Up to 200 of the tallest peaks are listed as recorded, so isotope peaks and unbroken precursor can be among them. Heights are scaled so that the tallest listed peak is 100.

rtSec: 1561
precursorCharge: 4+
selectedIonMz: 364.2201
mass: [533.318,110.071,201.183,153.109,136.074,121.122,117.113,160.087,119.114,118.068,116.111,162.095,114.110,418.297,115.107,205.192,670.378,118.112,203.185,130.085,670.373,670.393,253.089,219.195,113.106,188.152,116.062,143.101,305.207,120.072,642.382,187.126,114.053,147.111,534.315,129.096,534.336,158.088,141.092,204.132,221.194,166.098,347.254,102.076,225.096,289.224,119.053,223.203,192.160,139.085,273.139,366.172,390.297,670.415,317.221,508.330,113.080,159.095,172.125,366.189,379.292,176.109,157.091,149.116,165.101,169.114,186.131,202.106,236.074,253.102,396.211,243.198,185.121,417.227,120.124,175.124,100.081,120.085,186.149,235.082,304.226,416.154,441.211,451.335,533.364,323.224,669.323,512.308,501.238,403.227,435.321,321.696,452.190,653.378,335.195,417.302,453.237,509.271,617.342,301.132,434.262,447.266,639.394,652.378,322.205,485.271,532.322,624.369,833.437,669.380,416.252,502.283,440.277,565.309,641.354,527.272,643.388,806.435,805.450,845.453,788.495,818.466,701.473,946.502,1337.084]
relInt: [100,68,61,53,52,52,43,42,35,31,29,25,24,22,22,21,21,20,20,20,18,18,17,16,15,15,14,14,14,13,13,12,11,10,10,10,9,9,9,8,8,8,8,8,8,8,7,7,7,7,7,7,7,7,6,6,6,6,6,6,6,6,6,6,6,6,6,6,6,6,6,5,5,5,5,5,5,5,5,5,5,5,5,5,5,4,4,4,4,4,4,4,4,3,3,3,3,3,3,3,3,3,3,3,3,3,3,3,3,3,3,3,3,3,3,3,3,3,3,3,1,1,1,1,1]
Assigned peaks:
m/z 533.318: b2
m/z 110.071: imm(H)
m/z 136.074: imm(Y)
m/z 121.122: reporter
m/z 117.113: reporter
m/z 119.114: reporter
m/z 116.111: reporter
m/z 114.110: reporter
m/z 418.297: b1
m/z 115.107: reporter
m/z 670.378: b3
m/z 118.112: reporter
m/z 113.106: reporter
m/z 642.382: a3
m/z 390.297: a1
m/z 508.330: y2
m/z 417.227: b4^2
m/z 416.154: int. DHY
m/z 652.378: b3-18
m/z 833.437: b4
m/z 502.283: b6^2
m/z 643.388: a3 M+1
m/z 805.450: a4
Potential peptides:
1. (+304.21)-IDHYLGK(+304.21) (prob. 0.98)
Modified residues: an iTRAQ 8-plex tag on the N-terminus and an iTRAQ 8-plex tag on K7
Mass error: -2.6 ppm
Share of listed intensity explained: 39%
Backbone bonds with an ion: 6 of 6
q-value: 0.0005
Species: Mus musculus
Observed mass: 1452.851 Da
Order not shown by the fragments: none

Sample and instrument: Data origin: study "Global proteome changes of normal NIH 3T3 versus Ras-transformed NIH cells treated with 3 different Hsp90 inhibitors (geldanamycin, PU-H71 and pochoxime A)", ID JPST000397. Source species: Mus musculus. Digested with trypsin. For these measurements the instrument was TripleTOF 5600.